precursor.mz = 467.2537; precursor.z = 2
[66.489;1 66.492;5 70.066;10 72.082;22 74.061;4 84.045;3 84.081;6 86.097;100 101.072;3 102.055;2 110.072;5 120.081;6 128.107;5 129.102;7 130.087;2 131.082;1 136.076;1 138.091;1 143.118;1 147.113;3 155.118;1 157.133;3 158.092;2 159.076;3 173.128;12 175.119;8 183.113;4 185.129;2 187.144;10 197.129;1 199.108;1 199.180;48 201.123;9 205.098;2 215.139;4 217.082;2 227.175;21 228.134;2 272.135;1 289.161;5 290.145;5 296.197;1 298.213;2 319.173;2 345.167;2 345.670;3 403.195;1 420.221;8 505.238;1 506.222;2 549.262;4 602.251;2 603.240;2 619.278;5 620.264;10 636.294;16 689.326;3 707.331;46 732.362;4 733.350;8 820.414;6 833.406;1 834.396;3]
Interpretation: LLASETGSR 0.99
Modifications: none
Formula: C38H68N12O15
Theoretical neutral mass: 932.4927 Da
Precursor error: +0.1 ppm
Matched intensity: 62%
Bond coverage: 7 of 8
Observed mass: 932.493 Da
Marked peaks: 74.061 (T immonium); 84.045 (E-H2O immonium); 86.097 (L/I immonium); 102.055 (E immonium); 131.082 (int(AS-CO)); 157.133 (int(LA-CO)); 158.092 (y1-NH3); 159.076 (int(AS)); 175.119 (y1); 185.129 (int(LA)); 199.180 (a2); 217.082 (int(SE)); 227.175 (b2); 298.213 (b3); 319.173 (y3); 345.167 (y7-H2O 2+); 403.195 (y4-NH3); 420.221 (y4); 549.262 (y5); 636.294 (y6); 689.326 (y7-H2O); 707.331 (y7); 820.414 (y8)

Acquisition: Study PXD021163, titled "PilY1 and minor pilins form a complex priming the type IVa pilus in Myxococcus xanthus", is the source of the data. The sample comes from Myxococcus xanthus DK 1622. Recorded for this sample: strain: DK1622 derivative. The sample was digested using trypsin. MS used: Q Exactive.